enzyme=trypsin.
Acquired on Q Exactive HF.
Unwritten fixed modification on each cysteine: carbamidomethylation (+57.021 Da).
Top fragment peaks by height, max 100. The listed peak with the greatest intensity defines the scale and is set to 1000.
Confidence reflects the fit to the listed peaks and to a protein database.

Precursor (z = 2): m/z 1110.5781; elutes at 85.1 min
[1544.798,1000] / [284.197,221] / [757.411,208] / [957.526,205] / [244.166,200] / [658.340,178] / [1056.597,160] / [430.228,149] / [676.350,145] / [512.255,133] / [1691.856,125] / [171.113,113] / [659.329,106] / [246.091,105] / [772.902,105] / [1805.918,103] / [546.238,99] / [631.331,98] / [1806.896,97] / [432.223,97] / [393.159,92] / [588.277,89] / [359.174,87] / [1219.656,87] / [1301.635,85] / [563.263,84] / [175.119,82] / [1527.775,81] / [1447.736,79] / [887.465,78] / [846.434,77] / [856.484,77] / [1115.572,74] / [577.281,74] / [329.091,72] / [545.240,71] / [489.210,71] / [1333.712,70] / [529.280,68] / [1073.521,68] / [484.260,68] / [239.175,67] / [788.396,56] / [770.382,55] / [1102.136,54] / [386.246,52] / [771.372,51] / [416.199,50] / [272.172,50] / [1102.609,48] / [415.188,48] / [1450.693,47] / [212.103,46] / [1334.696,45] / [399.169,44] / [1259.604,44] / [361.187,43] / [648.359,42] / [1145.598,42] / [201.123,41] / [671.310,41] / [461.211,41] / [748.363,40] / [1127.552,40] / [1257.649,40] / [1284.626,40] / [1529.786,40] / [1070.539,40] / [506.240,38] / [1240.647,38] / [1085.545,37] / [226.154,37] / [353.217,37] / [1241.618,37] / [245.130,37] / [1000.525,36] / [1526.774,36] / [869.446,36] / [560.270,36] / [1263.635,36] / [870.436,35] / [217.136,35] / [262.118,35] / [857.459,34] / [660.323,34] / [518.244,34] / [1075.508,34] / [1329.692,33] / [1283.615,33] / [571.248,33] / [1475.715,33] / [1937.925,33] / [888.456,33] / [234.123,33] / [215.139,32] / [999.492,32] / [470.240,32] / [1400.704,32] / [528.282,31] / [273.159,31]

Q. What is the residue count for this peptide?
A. It has 20 residues.

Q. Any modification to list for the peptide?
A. None.

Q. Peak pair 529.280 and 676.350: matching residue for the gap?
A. Taking the difference yields 147.070, in agreement with phenylalanine (F), residue mass 147.068.

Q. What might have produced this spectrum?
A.
  VAIMNFPNNYVTVVLDGEPK [high]

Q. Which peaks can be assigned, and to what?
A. y2 (244.17) | y4 (430.23) | y6 (658.34) | y7 (757.41) | y8 (856.48) | y9 (957.53) | y10 (1056.60) | y11 (1219.66) | y12 (1333.71) | y13 (1447.74) | y14 (1544.80) | y14(2+) (772.90) | y15 (1691.86) | y15(2+) (846.43) | y16 (1805.92) | b2 (171.11) | b3 (284.20) | b5 (529.28) | b6 (676.35) | b11 (1263.64) | y2-H2O (226.15) | y14-H2O (1526.77) | y14-NH3 (1527.78) | b5-NH3 (512.26) | b6-NH3 (659.33) | internal VT (201.12) | internal PN (212.10) | internal IM-CO (217.14) | internal NF-CO (234.12) | internal IM (245.13) | internal MN (246.09) | internal NF (262.12) | internal IMN (359.17) | internal MNF (393.16) | internal PNNY (489.21) | internal IMNF (506.24) | internal PNNYV (588.28)

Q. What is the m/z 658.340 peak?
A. m/z 658.340 is y6: the last 6 residues (LDGEPK), charge 1+.